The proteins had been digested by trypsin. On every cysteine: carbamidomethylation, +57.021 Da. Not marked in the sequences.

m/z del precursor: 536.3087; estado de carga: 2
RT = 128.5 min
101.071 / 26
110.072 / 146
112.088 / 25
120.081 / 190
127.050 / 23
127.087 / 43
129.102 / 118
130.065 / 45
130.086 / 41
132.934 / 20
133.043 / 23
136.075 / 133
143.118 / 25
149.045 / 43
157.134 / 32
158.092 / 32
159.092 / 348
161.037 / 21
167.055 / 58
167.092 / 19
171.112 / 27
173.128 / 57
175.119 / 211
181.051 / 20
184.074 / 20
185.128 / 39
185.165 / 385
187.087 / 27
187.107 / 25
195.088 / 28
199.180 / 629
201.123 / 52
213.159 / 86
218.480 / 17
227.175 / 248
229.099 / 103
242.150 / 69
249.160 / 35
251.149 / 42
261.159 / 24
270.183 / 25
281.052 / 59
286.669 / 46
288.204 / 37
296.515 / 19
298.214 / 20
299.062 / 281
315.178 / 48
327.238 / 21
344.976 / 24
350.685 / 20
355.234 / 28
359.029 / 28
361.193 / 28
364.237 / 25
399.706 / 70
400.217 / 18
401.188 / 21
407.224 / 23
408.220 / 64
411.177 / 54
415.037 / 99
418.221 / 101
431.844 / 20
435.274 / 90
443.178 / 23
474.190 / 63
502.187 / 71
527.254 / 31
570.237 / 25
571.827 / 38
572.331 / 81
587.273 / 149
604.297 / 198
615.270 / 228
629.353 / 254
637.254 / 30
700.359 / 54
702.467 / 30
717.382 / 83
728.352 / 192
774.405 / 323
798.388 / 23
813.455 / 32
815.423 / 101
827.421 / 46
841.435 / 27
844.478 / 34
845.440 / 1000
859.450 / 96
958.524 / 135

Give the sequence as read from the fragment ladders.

From precursor m/z 536.3087 and charge 2+, the neutral mass comes to 1070.603 Da.

Series: y; read from: C-terminus; start: water plus a proton (19.018):
y1 175.119: +156.101 = R
y3 418.221: +243.102 = a gap that could be D + K, or D + Q, or E + N, or G + W
y4 604.297: +186.076 = W
y5 717.382: +113.085 = L/I
y6 774.405: +57.023 = G
y7 845.440: +71.035 = A
y8 958.524: +113.084 = L/I
End of the y ladder to MH+: 113.09 = L/I

b-ion ladder, read starting at the N-terminus, from a single proton (1.007):
b2 227.175: +226.168 = maybe L/I + L/I
b3 298.214: +71.039 = A
b4 355.234: +57.020 = G

These steps get as far as LLAGLW{243.102}R, leaving the gaps open. Leu and Ile weigh the same, so both are written L.

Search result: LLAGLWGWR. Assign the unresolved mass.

Gap 243.102 -> GW (243.101)
Whole peptide: calculated 1070.603 Da, measured 1070.603.

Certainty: near certain
Fragment annotation: y7 = 845.440, a2 = 199.180, imm(W) = 159.092, y6 = 774.405, b2 = 227.175, y1 = 175.119, y4 = 604.297, y4-NH3 = 587.273, y8 = 958.524, y3 = 418.221, y5 = 717.382, internal LAG = 242.150, y5-NH3 = 700.359, internal LA = 185.128, internal LA-CO = 157.134, y1-NH3 = 158.092, b4 = 355.234, internal GL = 171.112, imm(R-NH3) = 112.088, internal GL-CO = 143.118, a4 = 327.238, b3 = 298.214, y5-NH3(2+) = 350.685